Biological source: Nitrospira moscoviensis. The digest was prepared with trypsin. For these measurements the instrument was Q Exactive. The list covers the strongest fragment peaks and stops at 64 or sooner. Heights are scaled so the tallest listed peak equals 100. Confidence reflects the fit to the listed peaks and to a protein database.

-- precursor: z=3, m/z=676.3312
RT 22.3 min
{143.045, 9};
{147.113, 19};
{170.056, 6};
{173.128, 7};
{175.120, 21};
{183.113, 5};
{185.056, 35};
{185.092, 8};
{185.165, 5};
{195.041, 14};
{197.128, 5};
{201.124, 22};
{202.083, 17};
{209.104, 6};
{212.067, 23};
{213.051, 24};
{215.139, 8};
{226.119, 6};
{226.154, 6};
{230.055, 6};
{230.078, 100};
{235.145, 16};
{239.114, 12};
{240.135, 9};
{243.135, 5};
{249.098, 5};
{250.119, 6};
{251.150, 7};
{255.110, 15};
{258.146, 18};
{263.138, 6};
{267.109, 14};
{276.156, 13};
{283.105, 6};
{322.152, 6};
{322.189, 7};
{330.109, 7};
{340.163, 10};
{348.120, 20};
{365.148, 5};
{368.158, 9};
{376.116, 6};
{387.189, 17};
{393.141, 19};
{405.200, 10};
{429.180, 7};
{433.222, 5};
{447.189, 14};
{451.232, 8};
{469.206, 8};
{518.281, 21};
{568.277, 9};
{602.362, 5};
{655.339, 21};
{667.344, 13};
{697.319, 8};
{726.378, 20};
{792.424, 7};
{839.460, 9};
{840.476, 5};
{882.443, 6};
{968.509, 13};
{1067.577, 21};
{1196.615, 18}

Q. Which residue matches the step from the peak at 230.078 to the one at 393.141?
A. The residue mass of tyrosine (Y) is 163.063, which matches the gap of 163.063.

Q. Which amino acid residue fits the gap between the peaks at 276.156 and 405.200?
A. Gap of 129.044 observed, consistent with residue mass 129.043 for glutamate (E).

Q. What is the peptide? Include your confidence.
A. DNYVTTHEVEIAHLEEK
Confidence: 99%

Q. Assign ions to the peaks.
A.
mz,ion
230.078,b2
213.051,b2-NH3
212.067,b2-H2O
201.124,int. VT
518.281,y4
655.339,y5
1067.577,y9
726.378,y6
147.113,y1
393.141,b3
1196.615,y10
258.146,y2-H2O
202.083,a2
387.189,y3-H2O
235.145,int. YV-CO
267.109,int. HE
276.156,y2
968.509,y8
667.344,y11^2+
239.114,int. TH
340.163,int. TTH
405.200,y3
839.460,y7
368.158,int. THE
215.139,int. EI-CO
469.206,int. TTHE
451.232,int. EIAH
322.189,int. IAH
173.128,int. VT-CO
251.150,int. HL
263.138,int. YV
209.104,int. AH
376.116,b3-NH3
322.152,int. TTH-H2O
183.113,int. VT-H2O
365.148,a3
243.135,int. EI
249.098,int. HE-H2O